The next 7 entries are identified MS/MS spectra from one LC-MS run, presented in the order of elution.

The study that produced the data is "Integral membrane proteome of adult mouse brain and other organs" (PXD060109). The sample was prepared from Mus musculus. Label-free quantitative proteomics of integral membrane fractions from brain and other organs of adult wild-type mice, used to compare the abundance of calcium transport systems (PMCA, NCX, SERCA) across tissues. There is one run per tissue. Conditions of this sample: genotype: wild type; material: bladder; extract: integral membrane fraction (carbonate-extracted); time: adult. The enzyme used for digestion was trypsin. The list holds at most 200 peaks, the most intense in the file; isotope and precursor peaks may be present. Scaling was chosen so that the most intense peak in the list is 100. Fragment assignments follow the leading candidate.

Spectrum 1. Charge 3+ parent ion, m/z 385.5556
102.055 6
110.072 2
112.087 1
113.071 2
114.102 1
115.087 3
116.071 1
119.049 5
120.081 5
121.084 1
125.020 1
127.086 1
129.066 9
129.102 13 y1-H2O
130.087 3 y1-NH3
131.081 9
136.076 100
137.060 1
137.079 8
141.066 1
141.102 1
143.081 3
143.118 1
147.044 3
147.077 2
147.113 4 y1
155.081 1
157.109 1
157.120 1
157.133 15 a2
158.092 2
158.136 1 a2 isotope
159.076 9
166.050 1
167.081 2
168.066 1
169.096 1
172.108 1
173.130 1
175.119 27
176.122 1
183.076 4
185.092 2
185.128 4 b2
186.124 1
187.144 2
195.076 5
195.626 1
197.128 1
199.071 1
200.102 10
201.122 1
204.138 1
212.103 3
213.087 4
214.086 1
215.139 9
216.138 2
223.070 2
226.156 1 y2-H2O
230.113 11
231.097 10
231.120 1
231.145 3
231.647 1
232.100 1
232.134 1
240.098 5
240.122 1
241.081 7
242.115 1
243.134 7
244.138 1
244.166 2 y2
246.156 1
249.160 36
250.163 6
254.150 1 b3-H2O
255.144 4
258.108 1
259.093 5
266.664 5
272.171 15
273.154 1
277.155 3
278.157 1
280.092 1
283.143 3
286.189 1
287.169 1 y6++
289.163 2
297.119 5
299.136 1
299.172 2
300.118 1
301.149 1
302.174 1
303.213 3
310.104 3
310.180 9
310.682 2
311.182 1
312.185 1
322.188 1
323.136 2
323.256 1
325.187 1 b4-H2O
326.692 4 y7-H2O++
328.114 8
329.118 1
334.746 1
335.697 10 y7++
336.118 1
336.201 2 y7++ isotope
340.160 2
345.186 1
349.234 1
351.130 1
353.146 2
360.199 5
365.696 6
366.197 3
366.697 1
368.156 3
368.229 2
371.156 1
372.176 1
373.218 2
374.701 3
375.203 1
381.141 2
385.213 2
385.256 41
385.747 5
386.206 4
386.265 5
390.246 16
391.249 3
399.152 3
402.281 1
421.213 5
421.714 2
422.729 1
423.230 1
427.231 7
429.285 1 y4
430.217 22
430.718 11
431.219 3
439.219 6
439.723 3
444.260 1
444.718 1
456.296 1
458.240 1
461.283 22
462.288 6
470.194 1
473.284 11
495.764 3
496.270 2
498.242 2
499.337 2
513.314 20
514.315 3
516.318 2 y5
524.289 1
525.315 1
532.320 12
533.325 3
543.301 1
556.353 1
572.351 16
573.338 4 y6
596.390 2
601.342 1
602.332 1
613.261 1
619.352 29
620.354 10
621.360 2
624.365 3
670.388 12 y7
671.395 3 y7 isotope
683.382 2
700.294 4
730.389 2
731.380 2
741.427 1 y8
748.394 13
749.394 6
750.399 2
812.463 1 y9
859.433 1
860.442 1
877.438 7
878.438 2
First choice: ALSAAAPGSGKPK (strong)
Precursor neutral mass: 1153.645 Da
Residues the ladder does not order: A1-L2, S3-A4, G10-K11

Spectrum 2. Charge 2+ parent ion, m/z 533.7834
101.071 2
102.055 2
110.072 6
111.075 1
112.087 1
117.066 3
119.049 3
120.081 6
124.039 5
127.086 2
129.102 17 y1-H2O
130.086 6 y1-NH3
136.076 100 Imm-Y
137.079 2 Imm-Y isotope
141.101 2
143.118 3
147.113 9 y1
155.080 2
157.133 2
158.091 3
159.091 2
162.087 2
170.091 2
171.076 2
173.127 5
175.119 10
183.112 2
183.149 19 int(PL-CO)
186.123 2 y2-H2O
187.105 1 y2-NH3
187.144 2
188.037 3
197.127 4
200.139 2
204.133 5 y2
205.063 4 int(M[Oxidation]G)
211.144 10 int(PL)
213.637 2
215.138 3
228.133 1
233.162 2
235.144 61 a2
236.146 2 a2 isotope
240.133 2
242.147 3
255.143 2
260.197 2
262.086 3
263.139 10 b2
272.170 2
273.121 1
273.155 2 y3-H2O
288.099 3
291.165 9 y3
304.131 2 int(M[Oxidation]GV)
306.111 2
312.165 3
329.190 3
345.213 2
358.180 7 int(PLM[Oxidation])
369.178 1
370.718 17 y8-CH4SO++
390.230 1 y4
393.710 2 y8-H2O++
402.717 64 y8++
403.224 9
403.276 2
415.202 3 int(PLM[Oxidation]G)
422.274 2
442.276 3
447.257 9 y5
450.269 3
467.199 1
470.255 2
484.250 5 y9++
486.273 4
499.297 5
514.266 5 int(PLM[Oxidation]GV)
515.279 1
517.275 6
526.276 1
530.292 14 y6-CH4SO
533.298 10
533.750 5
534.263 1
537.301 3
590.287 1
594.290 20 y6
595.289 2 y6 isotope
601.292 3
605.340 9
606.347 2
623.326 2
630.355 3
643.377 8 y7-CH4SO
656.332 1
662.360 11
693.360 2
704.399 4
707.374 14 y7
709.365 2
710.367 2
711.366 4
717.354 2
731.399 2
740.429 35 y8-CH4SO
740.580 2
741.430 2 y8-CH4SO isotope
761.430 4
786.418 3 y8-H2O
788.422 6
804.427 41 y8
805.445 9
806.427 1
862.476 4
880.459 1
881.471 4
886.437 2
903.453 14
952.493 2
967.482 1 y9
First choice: VYPLM[Oxidation]GVSGK (very strong)
Precursor neutral mass: 1065.552 Da
Residues the ladder does not order: none

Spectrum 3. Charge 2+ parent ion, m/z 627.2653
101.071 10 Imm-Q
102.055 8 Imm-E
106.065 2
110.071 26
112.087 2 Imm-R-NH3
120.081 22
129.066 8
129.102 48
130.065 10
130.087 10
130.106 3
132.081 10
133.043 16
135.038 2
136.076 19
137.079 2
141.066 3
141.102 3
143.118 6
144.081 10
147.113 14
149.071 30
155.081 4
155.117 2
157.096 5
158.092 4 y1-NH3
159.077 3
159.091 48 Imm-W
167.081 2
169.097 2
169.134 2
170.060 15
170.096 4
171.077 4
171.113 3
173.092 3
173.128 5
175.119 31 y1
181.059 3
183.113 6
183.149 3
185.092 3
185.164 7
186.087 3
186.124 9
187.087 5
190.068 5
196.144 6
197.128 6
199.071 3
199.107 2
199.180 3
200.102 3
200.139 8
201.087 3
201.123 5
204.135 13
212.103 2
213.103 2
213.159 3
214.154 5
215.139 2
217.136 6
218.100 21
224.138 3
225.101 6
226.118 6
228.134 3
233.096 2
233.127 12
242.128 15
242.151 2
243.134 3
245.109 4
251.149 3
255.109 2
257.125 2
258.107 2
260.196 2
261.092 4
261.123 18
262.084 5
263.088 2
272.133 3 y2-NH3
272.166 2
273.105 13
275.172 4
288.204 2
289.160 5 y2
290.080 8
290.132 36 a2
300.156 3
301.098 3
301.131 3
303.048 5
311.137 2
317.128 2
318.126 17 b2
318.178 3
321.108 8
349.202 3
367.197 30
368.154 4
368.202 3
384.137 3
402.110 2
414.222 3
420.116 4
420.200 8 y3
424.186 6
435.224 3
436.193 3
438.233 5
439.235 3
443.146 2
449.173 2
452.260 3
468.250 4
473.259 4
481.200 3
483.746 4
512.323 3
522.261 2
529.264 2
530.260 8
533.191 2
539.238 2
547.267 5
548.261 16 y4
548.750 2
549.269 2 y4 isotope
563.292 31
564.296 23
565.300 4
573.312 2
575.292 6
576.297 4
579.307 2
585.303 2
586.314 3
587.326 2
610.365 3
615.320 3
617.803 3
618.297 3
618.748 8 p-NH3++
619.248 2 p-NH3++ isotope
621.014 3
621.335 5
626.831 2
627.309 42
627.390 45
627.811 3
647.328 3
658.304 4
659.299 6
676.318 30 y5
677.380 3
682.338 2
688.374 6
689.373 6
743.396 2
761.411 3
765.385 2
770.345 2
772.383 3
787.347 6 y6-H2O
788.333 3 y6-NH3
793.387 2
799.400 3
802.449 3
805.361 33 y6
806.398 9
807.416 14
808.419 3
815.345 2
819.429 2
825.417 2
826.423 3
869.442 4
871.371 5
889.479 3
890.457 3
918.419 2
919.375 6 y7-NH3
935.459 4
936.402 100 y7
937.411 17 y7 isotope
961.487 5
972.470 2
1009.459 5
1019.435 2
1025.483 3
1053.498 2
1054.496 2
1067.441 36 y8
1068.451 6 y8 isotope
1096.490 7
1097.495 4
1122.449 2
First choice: WMMEQQMNR (very strong)
Precursor neutral mass: 1252.516 Da
Residues the ladder does not order: none
Likely interfering peptide: QLKDKTEFSIIHYAGK/3 at m/z 626.68, with y1 147.11, y2 204.14, b2 242.15, y3 275.17, y4 438.23, y5 575.29, y6 688.37

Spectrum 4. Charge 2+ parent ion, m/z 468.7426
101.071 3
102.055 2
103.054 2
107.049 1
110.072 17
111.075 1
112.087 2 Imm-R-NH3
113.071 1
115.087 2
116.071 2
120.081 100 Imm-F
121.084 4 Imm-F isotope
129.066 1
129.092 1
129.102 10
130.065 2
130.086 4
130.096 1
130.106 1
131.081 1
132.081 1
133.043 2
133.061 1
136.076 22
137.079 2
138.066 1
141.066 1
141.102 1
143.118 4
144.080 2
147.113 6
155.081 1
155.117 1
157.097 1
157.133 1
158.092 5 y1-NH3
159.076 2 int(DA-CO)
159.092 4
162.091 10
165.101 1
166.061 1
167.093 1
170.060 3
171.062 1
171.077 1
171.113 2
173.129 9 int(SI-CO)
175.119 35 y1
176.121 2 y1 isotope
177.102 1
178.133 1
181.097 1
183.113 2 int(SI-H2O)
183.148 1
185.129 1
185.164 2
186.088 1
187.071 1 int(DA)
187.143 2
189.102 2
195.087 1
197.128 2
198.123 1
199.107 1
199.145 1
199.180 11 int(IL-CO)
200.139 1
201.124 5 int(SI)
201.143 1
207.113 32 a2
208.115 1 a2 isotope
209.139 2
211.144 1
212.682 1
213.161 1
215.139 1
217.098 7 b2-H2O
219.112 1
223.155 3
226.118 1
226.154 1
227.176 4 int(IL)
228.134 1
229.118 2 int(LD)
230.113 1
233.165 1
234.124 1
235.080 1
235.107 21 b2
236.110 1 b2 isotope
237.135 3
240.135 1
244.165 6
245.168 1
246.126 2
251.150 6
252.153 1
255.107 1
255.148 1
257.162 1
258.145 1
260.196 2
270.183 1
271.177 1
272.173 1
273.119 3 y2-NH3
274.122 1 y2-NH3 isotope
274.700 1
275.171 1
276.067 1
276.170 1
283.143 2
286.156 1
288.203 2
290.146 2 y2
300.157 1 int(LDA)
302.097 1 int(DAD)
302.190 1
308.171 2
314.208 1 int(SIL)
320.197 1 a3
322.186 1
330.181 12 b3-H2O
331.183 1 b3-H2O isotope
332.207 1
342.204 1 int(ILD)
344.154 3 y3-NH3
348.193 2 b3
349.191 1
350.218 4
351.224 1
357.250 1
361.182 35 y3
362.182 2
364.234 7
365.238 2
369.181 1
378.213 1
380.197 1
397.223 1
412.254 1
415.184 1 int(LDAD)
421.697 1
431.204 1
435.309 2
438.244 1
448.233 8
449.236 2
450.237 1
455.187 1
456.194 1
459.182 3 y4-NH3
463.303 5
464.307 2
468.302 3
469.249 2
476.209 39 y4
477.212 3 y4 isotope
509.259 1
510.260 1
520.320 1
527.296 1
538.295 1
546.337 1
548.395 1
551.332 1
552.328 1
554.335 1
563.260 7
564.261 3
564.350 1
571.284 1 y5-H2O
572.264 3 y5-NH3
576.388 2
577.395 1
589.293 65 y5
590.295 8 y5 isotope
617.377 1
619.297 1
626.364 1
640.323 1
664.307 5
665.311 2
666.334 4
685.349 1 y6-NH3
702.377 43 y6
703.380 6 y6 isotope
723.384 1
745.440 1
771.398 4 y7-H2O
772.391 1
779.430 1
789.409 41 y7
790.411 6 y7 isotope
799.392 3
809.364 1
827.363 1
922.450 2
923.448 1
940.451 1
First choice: FSILDADR (very strong)
Precursor neutral mass: 935.471 Da
Residues the ladder does not order: none

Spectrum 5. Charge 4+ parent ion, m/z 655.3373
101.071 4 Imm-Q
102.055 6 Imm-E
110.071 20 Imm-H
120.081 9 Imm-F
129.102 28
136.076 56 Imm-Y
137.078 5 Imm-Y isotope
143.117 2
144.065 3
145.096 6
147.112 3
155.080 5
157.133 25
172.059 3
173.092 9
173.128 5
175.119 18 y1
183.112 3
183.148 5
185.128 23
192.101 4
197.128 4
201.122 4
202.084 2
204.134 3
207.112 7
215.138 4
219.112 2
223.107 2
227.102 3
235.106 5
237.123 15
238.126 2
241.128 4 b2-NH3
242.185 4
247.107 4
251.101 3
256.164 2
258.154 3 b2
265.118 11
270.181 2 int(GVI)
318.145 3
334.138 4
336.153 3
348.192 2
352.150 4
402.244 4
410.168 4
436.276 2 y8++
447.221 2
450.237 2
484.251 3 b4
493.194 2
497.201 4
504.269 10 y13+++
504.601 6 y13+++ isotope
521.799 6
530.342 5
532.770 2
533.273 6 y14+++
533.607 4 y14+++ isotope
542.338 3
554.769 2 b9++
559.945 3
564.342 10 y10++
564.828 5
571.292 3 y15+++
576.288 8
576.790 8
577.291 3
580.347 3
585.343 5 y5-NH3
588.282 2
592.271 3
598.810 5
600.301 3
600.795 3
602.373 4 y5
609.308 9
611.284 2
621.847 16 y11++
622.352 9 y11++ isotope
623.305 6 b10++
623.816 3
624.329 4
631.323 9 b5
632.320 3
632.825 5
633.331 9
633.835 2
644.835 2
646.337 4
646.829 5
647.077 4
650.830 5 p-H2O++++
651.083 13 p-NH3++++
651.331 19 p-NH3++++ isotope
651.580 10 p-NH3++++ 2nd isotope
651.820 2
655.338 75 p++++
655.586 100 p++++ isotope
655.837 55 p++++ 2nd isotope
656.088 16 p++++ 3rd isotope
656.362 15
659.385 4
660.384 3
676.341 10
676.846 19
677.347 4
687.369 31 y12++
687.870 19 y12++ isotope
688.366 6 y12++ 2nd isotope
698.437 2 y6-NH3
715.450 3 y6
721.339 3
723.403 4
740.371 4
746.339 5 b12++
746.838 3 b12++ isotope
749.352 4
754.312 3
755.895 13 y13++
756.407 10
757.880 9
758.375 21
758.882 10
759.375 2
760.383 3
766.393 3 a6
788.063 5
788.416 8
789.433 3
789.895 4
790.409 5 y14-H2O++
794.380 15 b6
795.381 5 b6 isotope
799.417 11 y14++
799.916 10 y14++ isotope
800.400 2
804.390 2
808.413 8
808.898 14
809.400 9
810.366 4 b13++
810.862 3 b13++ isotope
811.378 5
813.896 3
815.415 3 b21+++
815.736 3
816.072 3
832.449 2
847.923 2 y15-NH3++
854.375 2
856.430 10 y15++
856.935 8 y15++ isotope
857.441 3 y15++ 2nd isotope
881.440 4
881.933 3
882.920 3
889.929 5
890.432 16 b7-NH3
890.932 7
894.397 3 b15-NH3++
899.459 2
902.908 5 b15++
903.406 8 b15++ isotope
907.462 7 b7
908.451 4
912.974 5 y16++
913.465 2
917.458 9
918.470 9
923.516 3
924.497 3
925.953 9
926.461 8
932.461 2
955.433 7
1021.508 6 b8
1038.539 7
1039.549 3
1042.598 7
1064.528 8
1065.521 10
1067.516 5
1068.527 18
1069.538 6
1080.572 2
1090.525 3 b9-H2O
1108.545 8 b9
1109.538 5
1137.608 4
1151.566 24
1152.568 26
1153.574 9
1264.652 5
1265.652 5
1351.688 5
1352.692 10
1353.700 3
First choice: TRPEFYLNSHMDQQGVISAIRR (very strong)
Precursor neutral mass: 2617.320 Da
Residues the ladder does not order: T1-R2, P3-E4, S18-R21
Likely interfering peptide: IAYTYSISFEEEKNIR/3 at m/z 655.00, with b2 185.13, b3 348.19, y3 402.24, y4 530.34, y5 659.39, y9 1151.57, y10 1264.65, y11 1351.69

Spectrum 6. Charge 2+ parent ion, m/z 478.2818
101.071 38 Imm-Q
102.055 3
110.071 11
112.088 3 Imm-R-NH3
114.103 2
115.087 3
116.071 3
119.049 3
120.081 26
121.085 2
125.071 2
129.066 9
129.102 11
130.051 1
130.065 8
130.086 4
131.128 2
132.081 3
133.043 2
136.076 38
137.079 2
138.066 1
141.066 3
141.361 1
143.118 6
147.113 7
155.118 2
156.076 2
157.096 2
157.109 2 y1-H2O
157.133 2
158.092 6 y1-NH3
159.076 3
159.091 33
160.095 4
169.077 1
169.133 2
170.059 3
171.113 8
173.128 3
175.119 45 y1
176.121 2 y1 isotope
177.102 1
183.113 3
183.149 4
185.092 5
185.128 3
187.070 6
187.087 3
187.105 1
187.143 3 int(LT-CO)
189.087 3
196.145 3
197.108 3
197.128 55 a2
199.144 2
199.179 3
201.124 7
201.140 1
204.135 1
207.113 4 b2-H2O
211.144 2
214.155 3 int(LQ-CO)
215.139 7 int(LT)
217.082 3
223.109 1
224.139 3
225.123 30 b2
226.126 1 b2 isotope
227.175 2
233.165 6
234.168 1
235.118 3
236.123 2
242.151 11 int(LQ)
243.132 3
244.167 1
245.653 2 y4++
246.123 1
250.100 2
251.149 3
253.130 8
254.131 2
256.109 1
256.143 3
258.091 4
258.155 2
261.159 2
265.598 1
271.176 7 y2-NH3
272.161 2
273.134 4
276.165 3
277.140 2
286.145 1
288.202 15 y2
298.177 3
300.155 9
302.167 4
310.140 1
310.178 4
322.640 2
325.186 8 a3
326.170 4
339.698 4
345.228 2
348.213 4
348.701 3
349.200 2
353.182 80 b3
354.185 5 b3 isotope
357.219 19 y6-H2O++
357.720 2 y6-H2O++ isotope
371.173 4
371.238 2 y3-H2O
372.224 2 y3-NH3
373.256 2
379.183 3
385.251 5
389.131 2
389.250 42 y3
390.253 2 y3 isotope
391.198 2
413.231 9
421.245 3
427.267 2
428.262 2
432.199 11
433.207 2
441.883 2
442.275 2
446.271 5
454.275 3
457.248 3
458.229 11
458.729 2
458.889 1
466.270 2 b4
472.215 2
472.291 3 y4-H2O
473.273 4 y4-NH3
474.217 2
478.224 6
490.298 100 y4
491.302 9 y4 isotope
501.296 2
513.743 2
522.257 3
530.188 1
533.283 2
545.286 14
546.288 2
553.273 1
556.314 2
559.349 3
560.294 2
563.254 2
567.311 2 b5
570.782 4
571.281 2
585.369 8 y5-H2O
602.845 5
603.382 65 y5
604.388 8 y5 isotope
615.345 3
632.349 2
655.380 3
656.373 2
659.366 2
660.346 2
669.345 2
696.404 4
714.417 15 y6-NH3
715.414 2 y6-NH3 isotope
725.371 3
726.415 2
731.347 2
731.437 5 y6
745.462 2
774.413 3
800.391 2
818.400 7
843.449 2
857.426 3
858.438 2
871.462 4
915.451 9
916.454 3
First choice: [Gln->pyro-Glu]-QLQLTTIR (very strong)
Precursor neutral mass: 954.549 Da
Residues the ladder does not order: Q1-L2

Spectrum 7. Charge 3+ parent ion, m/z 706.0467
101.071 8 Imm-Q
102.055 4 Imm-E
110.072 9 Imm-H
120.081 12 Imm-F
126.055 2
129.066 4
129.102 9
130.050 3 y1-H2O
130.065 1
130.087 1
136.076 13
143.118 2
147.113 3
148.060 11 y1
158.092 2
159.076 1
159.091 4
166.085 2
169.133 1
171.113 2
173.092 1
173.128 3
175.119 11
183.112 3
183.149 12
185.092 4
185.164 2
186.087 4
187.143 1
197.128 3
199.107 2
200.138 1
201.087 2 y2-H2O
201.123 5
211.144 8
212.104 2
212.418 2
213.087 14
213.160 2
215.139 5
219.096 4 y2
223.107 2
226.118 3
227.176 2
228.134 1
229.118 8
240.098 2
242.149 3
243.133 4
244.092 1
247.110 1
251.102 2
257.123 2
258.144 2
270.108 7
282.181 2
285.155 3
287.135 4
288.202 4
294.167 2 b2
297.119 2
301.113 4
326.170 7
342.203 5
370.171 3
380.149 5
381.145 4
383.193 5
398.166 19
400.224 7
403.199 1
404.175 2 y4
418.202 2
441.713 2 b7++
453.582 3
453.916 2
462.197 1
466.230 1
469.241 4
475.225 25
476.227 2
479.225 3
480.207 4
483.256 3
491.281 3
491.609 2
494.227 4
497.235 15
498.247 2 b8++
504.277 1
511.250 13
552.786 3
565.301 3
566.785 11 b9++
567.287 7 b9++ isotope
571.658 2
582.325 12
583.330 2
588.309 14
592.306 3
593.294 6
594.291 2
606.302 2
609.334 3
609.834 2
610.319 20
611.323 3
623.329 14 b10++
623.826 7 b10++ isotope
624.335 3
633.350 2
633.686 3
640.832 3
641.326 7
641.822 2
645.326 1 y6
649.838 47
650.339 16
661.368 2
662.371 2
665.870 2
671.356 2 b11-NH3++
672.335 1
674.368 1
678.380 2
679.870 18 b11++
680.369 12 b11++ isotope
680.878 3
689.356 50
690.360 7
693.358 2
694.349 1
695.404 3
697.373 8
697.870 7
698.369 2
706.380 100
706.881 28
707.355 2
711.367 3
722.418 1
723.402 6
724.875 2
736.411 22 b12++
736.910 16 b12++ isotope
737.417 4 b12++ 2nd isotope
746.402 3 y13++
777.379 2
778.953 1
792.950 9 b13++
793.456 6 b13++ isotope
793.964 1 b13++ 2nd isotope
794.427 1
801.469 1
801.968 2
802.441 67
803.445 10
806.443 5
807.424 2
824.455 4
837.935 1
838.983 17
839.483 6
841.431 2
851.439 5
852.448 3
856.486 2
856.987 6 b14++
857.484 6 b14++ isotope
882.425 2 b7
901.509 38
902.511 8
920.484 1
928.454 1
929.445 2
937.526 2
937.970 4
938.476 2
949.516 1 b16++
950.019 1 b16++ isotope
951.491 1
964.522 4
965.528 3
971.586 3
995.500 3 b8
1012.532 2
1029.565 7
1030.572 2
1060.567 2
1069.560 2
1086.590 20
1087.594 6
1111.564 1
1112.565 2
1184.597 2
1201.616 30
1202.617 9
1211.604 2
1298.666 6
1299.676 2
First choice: HRPSFQEIHLLLLQQGAE (very strong)
Precursor neutral mass: 2115.118 Da
Residues the ladder does not order: H1-R2, P3-F5, Q6-E7, Q15-G16